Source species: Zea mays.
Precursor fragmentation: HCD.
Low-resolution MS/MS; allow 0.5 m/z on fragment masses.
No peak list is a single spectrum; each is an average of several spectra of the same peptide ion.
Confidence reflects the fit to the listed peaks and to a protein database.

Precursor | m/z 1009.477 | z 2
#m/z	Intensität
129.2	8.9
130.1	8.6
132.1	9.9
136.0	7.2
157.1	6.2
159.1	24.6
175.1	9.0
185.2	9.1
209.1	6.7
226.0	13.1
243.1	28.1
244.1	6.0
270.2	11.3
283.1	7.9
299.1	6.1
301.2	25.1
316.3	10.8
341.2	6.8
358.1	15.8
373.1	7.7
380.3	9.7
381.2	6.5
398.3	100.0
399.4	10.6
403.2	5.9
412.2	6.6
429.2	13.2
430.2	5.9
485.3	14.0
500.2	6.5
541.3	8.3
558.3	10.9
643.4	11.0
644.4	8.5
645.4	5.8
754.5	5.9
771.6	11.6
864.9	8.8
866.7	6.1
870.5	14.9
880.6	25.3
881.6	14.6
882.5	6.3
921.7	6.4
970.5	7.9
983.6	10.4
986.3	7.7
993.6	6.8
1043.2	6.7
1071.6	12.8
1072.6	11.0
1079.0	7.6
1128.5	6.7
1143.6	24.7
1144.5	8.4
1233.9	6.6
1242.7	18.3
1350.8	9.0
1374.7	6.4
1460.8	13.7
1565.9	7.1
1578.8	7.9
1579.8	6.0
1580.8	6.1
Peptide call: NQWESMVC(+57.02)LVQSASPPGK
Estimated confidence: confident, 99%
Could also be: none
Mods: carbamidomethylation on C8
Matched intensity: 54%
Backbone bonds with an ion: 12 of 17
Order taken from the database: N1-Q2, S5-M6, S12-A13, P16-K18
What each peak is:
mz,ion
129.2,y1-H2O
159.1,imm W
226.0,b2-NH3
243.1,b2
283.1,y3-H2O
301.2,y3
380.3,y4-H2O
398.3,y4
399.4,y4 13C
412.2,b3-NH3
429.2,b3
485.3,y5
541.3,b4-NH3
558.3,b4
643.4,y7
754.5,y8-NH3
771.6,y8
870.5,y9
983.6,y10
1143.6,y11
1144.5,y11 13C
1242.7,y12
1460.8,y14